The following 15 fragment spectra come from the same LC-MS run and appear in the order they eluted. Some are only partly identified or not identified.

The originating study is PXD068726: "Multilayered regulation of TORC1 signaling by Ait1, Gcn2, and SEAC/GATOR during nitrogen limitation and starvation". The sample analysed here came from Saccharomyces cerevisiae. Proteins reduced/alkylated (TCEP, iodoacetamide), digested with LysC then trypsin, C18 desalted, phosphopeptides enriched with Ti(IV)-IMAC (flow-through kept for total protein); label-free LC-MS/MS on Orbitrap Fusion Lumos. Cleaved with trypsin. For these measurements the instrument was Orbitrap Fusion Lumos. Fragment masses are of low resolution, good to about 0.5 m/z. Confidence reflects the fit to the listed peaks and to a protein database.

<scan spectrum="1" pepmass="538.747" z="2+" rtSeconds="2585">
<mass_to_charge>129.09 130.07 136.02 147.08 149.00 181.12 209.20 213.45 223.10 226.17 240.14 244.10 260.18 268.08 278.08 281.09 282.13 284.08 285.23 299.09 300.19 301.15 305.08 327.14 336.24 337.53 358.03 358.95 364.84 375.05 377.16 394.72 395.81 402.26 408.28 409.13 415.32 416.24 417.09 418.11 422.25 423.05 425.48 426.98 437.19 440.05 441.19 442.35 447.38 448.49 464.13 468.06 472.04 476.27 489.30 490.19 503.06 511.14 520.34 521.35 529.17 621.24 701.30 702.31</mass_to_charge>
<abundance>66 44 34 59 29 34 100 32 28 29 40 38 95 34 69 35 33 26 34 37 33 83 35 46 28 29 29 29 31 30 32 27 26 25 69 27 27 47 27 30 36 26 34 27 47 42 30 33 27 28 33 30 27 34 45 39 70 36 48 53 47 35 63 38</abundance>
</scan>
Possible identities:
1. AHS(ph)PQTDLK [very strong]
Theoretical neutral mass: 1075.4699 Da
Cleavages seen: 5 of 8
Observed mass: 1075.479 Da
Peaks accounted for:
b2: 209.20
y2: 260.18
b3-H3PO4: 278.08
y1-H2O: 129.09
y6: 701.30
y1: 147.08
y4: 476.27
a2: 181.12
y3 or b4-H3PO4: 375.05
b3-H2O: 358.03

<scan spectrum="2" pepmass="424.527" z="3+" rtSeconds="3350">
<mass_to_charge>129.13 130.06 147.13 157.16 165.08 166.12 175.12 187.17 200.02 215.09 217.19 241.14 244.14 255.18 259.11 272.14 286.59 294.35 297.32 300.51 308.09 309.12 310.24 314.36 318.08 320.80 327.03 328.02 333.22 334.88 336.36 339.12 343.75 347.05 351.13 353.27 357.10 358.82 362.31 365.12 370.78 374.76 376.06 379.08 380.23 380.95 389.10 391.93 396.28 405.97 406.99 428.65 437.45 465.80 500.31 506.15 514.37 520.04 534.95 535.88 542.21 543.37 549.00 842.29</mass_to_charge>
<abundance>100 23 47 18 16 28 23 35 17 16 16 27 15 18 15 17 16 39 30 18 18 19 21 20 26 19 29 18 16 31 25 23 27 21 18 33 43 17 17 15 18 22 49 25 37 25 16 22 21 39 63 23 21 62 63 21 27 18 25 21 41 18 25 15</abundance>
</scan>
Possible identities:
1. SSS(ph)GNSLMRPR [very weak]
2. SS(ph)SGNSLMRPR [very weak]
3. S(ph)SSGNSLMRPR [very weak]
Observed mass: 1270.559 Da
Peaks accounted for under the best match:
b10-H3PO4^2 or y9-H3PO4^2: 500.31
y8^2: 465.80
a2: 147.13
b7^2: 357.10
y6^2: 380.23
y1 or b2: 175.12
precursor-H3PO4^3: 391.93
y7^2: 437.45
b6^2: 300.51
y2-NH3: 255.18
y1-H2O or b2-H2O: 157.16
y2: 272.14
b3-H3PO4: 244.14

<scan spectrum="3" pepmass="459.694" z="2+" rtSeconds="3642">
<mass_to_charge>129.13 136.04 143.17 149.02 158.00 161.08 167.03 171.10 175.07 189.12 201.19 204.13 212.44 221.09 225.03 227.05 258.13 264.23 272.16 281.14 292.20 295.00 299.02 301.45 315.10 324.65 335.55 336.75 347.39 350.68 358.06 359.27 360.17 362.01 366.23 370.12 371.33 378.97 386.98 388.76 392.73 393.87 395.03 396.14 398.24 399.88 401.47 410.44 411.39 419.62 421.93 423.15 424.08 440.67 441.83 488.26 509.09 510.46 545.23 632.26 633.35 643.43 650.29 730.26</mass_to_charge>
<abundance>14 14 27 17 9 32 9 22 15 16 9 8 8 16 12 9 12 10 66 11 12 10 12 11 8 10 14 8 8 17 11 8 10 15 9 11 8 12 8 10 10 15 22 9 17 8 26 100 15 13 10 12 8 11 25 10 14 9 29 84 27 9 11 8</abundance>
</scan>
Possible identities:
1. STSGFS(ph)PR [strong]
2. STS(ph)GFSPR [very weak]
Theoretical neutral mass: 917.3644 Da
Cleavages seen: 4 of 7
Observed mass: 917.373 Da
Peaks accounted for under the best match:
precursor-H3PO4^2: 410.44
y6-H3PO4: 632.26
y2: 272.16
a2: 161.08
y5-H3PO4: 545.23
y6-H3PO4+i: 633.35
b2-H2O: 171.10
b2: 189.12
y1: 175.07
b3-H2O: 258.13
y4-H3PO4: 488.26
y5: 643.43
b4-H2O: 315.10
y6: 730.26

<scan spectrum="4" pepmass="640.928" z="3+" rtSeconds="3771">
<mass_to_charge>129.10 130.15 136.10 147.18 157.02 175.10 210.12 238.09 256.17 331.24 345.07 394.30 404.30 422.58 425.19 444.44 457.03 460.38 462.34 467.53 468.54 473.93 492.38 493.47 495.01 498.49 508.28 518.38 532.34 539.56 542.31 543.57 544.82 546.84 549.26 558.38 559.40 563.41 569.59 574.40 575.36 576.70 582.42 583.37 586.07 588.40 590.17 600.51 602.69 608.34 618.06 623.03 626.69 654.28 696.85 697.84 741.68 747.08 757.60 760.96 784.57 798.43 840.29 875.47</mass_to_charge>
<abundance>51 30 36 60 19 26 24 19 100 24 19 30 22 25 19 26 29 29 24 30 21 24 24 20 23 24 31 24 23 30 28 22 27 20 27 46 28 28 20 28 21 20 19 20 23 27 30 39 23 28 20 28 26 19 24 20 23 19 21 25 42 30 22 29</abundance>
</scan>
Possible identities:
1. S(ph)GESSNSDAMGKDDDVVK [weak]
2. SGES(ph)SNSDAMGKDDDVVK [very weak]
3. SGESS(ph)NSDAMGKDDDVVK [very weak]
4. SGESSNS(ph)DAMGKDDDVVK [very weak]
Observed mass: 1919.762 Da
Peaks accounted for under the best match:
b3-H3PO4: 256.17
y1: 147.18
y1-H2O: 129.10
y15^2: 784.57
y10^2: 539.56
y4: 460.38
y8: 875.47

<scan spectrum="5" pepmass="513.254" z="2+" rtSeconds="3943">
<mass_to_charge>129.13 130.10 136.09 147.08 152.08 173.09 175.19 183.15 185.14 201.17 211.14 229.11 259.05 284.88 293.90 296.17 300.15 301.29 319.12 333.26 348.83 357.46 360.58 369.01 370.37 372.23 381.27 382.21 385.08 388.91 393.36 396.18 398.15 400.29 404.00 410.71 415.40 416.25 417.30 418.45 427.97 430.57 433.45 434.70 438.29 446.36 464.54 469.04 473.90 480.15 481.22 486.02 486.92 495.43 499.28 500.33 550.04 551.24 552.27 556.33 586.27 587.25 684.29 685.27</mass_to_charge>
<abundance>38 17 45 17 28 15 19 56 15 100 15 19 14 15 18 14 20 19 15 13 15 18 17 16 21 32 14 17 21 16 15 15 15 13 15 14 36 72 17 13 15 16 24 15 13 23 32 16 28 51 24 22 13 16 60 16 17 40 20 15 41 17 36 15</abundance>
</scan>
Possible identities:
1. EVIST(ph)PTAK [strong]
2. EVIS(ph)TPTAK [very weak]
Theoretical neutral mass: 1024.4842 Da
Cleavages seen: 5 of 8
Observed mass: 1024.493 Da
Peaks accounted for under the best match:
a2: 201.17
y4: 416.25
y5-H3PO4: 499.28
y6-H3PO4: 586.27
y1-H2O: 129.13
y6: 684.29
precursor-H3PO4^2: 464.54
b2: 229.11
y1: 147.08
y6-H3PO4+i: 587.25
y4+i: 417.30
y5-H3PO4+i: 500.33
b2-H2O: 211.14
y3: 319.12
y6+i: 685.27

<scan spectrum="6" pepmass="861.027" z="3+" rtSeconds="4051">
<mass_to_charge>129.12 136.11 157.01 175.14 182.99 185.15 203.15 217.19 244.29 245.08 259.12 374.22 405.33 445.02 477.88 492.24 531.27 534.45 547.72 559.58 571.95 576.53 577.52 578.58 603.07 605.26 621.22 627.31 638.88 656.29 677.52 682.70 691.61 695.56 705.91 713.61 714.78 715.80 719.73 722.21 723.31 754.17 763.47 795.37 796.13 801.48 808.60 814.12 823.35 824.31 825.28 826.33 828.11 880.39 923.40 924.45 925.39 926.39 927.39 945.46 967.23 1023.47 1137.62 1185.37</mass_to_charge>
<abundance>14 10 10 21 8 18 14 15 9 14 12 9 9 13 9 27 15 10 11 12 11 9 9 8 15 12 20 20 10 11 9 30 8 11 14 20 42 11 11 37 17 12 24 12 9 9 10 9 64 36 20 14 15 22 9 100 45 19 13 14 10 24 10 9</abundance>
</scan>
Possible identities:
1. DENTS(ph)DKDTVDSGNVTTTESTER [weak]
2. DENT(ph)SDKDTVDSGNVTTTESTER [weak]
3. DENTSDKDT(ph)VDSGNVTTTESTER [very weak]
Observed mass: 2580.059 Da
Peaks accounted for under the best match:
y8: 924.45
y7: 823.35
y8+i: 925.39
y6: 722.21
y7+i: 824.31
y4: 492.24
y9: 1023.47
y1: 175.14
y5: 621.22
b5: 627.31
y6+i: 723.31
b2: 245.08
y3^2: 203.15
y10: 1137.62
b10: 1185.37
y3: 405.33

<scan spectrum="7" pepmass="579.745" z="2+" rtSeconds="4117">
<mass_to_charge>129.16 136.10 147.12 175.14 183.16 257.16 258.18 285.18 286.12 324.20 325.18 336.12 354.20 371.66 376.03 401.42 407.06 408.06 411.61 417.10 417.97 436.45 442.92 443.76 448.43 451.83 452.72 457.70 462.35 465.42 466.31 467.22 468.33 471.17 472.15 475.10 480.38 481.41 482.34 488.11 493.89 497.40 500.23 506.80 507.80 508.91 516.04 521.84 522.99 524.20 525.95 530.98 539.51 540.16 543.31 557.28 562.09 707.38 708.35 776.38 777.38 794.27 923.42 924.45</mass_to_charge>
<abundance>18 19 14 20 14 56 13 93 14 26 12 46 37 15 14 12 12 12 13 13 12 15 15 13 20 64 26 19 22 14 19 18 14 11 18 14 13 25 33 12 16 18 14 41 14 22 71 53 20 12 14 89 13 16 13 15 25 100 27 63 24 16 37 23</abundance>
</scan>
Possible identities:
1. HFS(ph)PSFSNR [very strong]
Theoretical neutral mass: 1157.4655 Da
Cleavages seen: 3 of 8
Observed mass: 1157.475 Da
Peaks accounted for:
y6: 707.38
b2: 285.18
precursor-H3PO4^2: 530.98
y7-H3PO4: 776.38
a2: 257.16
y8-H3PO4: 923.42
b3-H3PO4: 354.20
y6+i: 708.35
y7-H3PO4+i: 777.38
y8-H3PO4+i: 924.45
y1: 175.14

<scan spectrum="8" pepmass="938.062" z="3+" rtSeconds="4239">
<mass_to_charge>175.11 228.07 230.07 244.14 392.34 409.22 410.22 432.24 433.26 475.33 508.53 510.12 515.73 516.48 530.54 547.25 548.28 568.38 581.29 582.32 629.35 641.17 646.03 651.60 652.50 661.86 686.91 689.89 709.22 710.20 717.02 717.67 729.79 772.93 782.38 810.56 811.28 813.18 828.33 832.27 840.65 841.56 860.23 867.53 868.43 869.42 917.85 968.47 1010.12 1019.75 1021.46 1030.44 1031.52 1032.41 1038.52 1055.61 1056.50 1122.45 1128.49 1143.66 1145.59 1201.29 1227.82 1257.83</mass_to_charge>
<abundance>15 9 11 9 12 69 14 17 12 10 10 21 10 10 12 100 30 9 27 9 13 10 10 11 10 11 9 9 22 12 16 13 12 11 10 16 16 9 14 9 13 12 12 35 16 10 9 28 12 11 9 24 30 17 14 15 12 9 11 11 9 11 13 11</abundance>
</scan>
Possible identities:
1. RFQDPS(ph)DSDLNDDGDSTGTGAATPHR [strong]
2. RFQDPSDS(ph)DLNDDGDSTGTGAATPHR [very weak]
Theoretical neutral mass: 2811.1369 Da
Cleavages seen: 13 of 25
Observed mass: 2811.164 Da
Peaks accounted for under the best match:
b4: 547.25
y3: 409.22
y9: 867.53
b4+i: 548.28
y10: 968.47
y5: 581.29
b9-H3PO4: 1030.44
y7: 709.22
y4: 510.12
b3: 432.24
b6: 811.28
y9+i: 868.43
y1: 175.11
y11: 1055.61
y11-NH3: 1038.52
y3+i: 410.22
b7-H3PO4: 828.33
b11-H3PO4^2: 629.35
y15^2: 729.79
y7+i: 710.20
y11+i: 1056.50
b9: 1128.49
b14-H3PO4^2: 772.93
b9-H3PO4^2: 515.73
y5+i: 582.32
b12-H3PO4^2: 686.91

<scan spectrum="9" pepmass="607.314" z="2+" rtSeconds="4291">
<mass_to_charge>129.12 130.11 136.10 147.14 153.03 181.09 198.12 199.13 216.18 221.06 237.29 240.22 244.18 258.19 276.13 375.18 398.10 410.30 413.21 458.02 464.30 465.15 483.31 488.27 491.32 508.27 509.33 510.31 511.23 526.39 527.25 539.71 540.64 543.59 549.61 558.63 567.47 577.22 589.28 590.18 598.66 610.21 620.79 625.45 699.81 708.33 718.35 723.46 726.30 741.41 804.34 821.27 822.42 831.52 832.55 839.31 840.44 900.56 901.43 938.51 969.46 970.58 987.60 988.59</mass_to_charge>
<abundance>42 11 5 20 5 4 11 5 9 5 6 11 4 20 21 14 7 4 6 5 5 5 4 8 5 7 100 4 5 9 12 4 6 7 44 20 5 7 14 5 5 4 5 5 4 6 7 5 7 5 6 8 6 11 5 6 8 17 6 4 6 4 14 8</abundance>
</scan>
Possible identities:
1. KSS(ph)LETIVEK [strong]
2. KS(ph)SLETIVEK [very weak]
Theoretical neutral mass: 1212.6003 Da
Cleavages seen: 8 of 9
Observed mass: 1212.613 Da
Peaks accounted for under the best match:
y1-H2O: 129.12
y2: 276.13
y2-H2O: 258.19
precursor-H3PO4^2: 558.63
y1: 147.14
y8-H3PO4: 900.56
y9-H3PO4: 987.60
y3: 375.18
y5: 589.28
b5-H3PO4: 527.25
b2-H2O: 198.12
y7: 831.52
b2: 216.18
b8-H3PO4: 840.44
y4: 488.27
y9-H3PO4+i: 988.59
b7-H2O: 821.27
y6: 718.35
b4-H3PO4: 398.10
b6: 726.30
b7: 839.31
y8-H3PO4+i: 901.43
b9-H3PO4: 969.46
b6-H2O: 708.33
b7-H3PO4: 741.41
y5+i: 590.18
y7+i: 832.55
b8: 938.51
b9-H3PO4+i: 970.58

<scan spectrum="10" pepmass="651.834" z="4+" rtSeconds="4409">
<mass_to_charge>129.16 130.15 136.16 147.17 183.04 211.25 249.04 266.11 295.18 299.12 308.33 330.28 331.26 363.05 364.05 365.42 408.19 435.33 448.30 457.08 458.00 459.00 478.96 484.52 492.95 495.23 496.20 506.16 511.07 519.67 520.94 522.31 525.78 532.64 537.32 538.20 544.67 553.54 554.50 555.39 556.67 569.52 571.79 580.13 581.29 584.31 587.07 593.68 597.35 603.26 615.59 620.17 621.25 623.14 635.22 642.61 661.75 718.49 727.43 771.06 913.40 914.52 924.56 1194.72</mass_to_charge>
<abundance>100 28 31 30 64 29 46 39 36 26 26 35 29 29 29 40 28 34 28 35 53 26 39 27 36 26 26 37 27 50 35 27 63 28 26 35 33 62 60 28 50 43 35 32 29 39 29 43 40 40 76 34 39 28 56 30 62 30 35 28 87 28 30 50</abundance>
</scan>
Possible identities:
1. M(ox)TDSVLVKS(ph)PQKPIAPSNPHSFK [weak]
2. M(ox)TDS(ph)VLVKSPQKPIAPSNPHSFK [weak]
Observed mass: 2603.307 Da
Peaks accounted for under the best match:
y1-H2O: 129.16
y8: 913.40
y12^2: 661.75
y11: 1194.72
b2: 249.04
y6^2: 365.42
y9^2: 492.95
y1: 147.17
y8+i: 914.52
a5: 522.31
y13^3: 484.52
y5^2: 308.33

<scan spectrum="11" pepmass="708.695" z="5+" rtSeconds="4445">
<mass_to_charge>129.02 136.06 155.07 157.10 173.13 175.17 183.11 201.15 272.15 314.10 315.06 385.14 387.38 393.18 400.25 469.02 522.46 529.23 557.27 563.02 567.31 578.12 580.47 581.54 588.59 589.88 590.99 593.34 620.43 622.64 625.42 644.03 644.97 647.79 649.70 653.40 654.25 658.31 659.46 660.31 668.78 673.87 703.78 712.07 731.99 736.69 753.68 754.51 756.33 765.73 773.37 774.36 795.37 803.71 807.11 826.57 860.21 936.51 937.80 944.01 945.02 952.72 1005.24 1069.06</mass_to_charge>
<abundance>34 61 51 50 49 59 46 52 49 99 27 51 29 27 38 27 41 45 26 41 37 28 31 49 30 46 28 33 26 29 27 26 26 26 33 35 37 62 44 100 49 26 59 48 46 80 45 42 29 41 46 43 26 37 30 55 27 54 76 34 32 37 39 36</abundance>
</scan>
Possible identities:
1. EAMAIS(ph)EHNVKDDSDLS(ph)DKDNEYDEEKPR [moderate]
2. EAMAISEHNVKDDS(ph)DLS(ph)DKDNEYDEEKPR [very weak]
3. EAMAIS(ph)EHNVKDDS(ph)DLSDKDNEYDEEKPR [very weak]
Observed mass: 3538.439 Da
Peaks accounted for under the best match:
y5: 658.31
imm Y: 136.06
y1: 175.17
y20^3: 826.57
y7: 936.51
b2: 201.15
y1-H2O: 157.10
y2: 272.15
a2: 173.13
b13-H3PO4^2 or y11^2: 712.07
y6: 773.37
y4: 529.23
y3: 400.25
y6-NH3: 756.33
y6^2: 387.38
y7^2: 469.02
y10^2: 647.79
b14-H2O^2: 795.37

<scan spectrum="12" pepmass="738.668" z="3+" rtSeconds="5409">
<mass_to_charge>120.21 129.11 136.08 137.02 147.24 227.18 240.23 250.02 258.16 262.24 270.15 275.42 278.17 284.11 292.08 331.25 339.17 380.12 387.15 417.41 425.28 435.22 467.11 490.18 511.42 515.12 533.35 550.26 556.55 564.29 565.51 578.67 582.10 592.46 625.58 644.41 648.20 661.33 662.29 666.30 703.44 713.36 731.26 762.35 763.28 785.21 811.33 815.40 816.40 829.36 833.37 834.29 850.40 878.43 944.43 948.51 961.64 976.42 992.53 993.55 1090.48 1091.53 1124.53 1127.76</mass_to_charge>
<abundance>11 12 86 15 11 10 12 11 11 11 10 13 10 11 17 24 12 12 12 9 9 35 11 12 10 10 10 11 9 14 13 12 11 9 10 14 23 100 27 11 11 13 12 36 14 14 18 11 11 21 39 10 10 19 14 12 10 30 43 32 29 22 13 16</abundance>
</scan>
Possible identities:
1. RIS(ph)QTYFNYQATPEC(cam)QK [very strong]
Theoretical neutral mass: 2212.9613 Da
Cleavages seen: 11 of 16
Observed mass: 2212.982 Da
Peaks accounted for:
y5: 661.33
imm Y: 136.08
b8-H3PO4: 992.53
y7: 833.37
y6: 762.35
y3: 435.22
b8-H3PO4+i: 993.55
b7: 976.42
b8: 1090.48
y5+i: 662.29
y5^2: 331.25
b8+i: 1091.53
b6: 829.36
b7-H3PO4: 878.43
b6-H2O: 811.33
y4: 564.29
y6+i: 763.28
y8-NH3: 944.43
y9: 1124.53
b3-H3PO4: 339.17
a1 or y1-H2O: 129.11
imm F: 120.21
y7-NH3 or y13-H2O^2: 816.40
y1: 147.24
b5: 666.30
y7-H2O: 815.40
y2-NH3: 258.16
b2: 270.15
y7+i: 834.29
y7^2: 417.41

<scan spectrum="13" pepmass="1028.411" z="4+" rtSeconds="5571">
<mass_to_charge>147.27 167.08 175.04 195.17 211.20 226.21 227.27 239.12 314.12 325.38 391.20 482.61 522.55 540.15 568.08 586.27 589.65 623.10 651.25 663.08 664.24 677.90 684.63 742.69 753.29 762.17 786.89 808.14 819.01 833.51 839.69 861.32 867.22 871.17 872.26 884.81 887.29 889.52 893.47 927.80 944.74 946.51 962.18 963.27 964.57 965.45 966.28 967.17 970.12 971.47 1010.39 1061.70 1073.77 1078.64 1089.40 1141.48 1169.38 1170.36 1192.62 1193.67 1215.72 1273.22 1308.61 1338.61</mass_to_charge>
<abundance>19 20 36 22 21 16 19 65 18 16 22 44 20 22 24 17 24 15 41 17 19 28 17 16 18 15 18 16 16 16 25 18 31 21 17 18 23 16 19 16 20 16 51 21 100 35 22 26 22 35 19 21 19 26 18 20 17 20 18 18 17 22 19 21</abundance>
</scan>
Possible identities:
1. THNDEDNENTANDKGS(ph)DKDNNS(ph)VEDNNPTDFLTDR [weak]
2. THNDEDNENT(ph)ANDKGSDKDNNS(ph)VEDNNPTDFLTDR [very weak]
3. THNDEDNENT(ph)ANDKGS(ph)DKDNNSVEDNNPTDFLTDR [very weak]
Observed mass: 4109.615 Da
Peaks accounted for under the best match:
y8: 964.57
b2: 239.12
y8^2: 482.61
y5: 651.25
y1: 175.04
y8+i: 965.45
y7: 867.22
y9 or y18-H2O^2: 1078.64
y3: 391.20
a2: 211.20
b10: 1170.36
y10: 1192.62
y8-H2O: 946.51

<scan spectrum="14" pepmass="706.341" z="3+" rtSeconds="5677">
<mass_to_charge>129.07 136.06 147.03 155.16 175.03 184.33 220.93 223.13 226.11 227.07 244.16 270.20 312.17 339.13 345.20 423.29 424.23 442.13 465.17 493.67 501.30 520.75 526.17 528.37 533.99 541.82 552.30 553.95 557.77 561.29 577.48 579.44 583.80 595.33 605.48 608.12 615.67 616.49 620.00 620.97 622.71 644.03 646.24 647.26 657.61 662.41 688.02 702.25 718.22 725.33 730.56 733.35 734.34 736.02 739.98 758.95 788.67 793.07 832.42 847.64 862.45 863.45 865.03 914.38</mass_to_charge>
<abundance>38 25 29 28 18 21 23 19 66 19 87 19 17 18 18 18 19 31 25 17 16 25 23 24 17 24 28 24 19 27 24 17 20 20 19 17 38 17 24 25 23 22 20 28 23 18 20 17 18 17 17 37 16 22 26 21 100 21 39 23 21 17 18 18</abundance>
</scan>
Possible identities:
1. SSS(ph)LSPNMLHHIAGYPTPK [weak]
2. SSSLS(ph)PNMLHHIAGYPTPK [very weak]
3. SS(ph)SLSPNMLHHIAGYPTPK [very weak]
4. S(ph)SSLSPNMLHHIAGYPTPK [very weak]
Observed mass: 2116.001 Da
Peaks accounted for under the best match:
y14^2: 788.67
y2: 244.16
y2-H2O: 226.11
y15^2: 832.42
y1-H2O: 129.07
y7: 733.35
y4: 442.13
y1 or a2: 147.03
y13^2: 739.98
imm Y: 136.06
y3: 345.20
y6: 662.41
b2: 175.03
y7+i: 734.34

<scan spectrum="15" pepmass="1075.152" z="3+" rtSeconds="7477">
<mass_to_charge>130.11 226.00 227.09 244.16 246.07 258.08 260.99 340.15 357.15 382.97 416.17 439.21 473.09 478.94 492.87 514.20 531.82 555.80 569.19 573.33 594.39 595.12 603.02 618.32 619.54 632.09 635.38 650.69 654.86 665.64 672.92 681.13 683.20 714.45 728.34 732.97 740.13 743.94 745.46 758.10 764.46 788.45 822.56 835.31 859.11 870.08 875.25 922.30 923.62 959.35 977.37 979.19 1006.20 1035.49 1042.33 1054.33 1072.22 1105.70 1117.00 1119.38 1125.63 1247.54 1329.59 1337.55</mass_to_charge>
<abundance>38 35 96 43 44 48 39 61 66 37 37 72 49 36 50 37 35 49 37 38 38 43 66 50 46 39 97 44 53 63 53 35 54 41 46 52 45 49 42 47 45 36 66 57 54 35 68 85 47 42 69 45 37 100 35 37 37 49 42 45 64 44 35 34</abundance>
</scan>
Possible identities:
1. NELMKTSC(cam)GS(ph)PC(cam)YAAPELVISAEPYEAR [weak]
2. NELMKTS(ph)C(cam)GSPC(cam)YAAPELVISAEPYEAR [very weak]
3. NELMKT(ph)SC(cam)GSPC(cam)YAAPELVISAEPYEAR [very weak]
4. NELMKTSC(cam)GSPC(cam)Y(ph)AAPELVISAEPYEAR [very weak]
Observed mass: 3222.434 Da
Peaks accounted for under the best match:
y9: 1035.49
y5: 635.38
y8: 922.30
b3: 357.15
y7: 835.31
y6: 764.46
y2: 246.07
y11: 1247.54
b2: 244.16
precursor-H3PO4^3: 1042.33